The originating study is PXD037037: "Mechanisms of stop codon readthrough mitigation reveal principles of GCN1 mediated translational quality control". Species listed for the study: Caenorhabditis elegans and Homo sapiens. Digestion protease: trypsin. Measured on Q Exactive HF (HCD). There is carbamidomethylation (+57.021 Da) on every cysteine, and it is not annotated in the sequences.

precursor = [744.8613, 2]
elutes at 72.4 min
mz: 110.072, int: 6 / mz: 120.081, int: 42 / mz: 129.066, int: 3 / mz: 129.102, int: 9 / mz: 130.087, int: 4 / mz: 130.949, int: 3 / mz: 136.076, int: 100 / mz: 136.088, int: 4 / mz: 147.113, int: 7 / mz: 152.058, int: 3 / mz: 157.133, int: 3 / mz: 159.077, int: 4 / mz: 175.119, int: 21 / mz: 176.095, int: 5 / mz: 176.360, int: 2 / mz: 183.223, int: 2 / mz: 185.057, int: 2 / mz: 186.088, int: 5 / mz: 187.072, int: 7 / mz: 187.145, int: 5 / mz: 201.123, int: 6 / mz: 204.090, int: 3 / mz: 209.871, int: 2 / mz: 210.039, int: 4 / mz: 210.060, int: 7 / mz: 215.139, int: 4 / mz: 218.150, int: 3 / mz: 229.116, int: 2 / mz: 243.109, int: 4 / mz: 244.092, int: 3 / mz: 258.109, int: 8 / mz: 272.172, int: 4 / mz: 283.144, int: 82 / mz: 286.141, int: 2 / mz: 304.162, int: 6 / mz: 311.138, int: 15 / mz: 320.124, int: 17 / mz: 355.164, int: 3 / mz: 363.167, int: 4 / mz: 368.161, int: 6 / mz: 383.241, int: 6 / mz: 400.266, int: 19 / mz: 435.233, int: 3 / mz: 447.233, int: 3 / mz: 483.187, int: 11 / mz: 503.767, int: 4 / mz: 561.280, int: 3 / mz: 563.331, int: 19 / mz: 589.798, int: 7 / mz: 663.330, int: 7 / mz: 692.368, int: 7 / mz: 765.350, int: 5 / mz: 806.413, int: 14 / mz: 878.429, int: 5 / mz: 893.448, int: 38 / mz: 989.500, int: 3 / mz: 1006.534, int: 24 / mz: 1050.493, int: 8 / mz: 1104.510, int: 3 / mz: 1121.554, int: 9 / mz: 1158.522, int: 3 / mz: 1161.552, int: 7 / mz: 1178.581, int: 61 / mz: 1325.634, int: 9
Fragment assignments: 147.113 y1 +K; 400.266 y3 +PR; 563.331 y4 +Y; 692.368 y5 +E; 806.413 y6 +N; 893.448 y7 +S; 447.233 y7 2+; 1006.534 y8 +L; 503.767 y8 2+; 1121.554 y9 +D; 561.280 y9 2+; 1178.581 y10 +G; 589.798 y10 2+; 1325.634 y11 +F; 663.330 y11 2+; 311.138 b2 +YF; 368.161 b3 +G; 483.187 b4 +D; 129.102 y1-H2O; 130.087 y1-NH3; 383.241 y3-NH3; 989.500 y8-NH3; 1161.552 y10-NH3; 283.144 a2; 201.123 int(LS); 229.116 int(DL); 244.092 int(NE); 286.141 int(GDL); 320.124 int(FGD); 120.081 F immonium; 136.076 Y immonium
Interpretation: YFGDLSNEYPRK (near certain, 99%)
Theoretical neutral mass: 1487.7045 Da
Error: +2.4 ppm
Bonds covered: 10 of 11
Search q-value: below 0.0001
Source protein: Cytochrome b-c1 complex subunit 1, mitochondrial (ucr-1, P98080)
Location: 238-249
Taxon: Caenorhabditis elegans
Neutral mass: 1487.708 Da